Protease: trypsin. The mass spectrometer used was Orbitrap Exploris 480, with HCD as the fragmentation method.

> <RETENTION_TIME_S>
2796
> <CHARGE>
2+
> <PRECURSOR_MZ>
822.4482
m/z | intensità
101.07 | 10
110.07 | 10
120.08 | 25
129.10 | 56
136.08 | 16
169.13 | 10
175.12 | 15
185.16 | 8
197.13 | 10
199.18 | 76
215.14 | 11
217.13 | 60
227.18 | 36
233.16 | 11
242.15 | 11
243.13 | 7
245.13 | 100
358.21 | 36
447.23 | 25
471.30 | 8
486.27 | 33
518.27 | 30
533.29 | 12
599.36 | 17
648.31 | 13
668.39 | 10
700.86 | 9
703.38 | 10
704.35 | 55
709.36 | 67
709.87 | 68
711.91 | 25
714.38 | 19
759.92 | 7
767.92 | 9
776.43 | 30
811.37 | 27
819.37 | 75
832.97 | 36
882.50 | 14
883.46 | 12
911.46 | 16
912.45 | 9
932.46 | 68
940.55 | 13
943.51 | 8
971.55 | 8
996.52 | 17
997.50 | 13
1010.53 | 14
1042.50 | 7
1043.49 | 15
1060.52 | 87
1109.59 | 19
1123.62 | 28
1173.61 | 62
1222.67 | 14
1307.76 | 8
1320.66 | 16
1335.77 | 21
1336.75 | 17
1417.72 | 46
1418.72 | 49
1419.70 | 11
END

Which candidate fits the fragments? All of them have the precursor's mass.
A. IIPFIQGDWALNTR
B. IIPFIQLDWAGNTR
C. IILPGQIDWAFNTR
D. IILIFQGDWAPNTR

B, peptide IIPFIQLDWAGNTR. b and y ions matched to peaks: 9 for A, 14 for B, 4 for C and 4 for D.

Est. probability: 0.99
Peak identities: 101.07 imm Q, 120.08 imm F, 175.12 y1, 199.18 a2, 217.13 internal-PF-CO, 227.18 b2, 242.15 internal-IQ, 245.13 internal-PF, 358.21 internal-IPF, 447.23 y4, 471.30 b4, 486.27 internal-PFIQ, 518.27 y5, 599.36 internal-PFIQL, 700.86 y12-NH3 2+, 704.35 y6, 709.36 y12 2+, 709.87 y12 2+ 13C, 714.38 internal-PFIQLD, 819.37 y7, 932.46 y8, 940.55 b8, 1042.50 y9-H2O, 1043.49 y9-NH3, 1060.52 y9, 1173.61 y10, 1320.66 y11, 1417.72 y12, 1418.72 y12 13C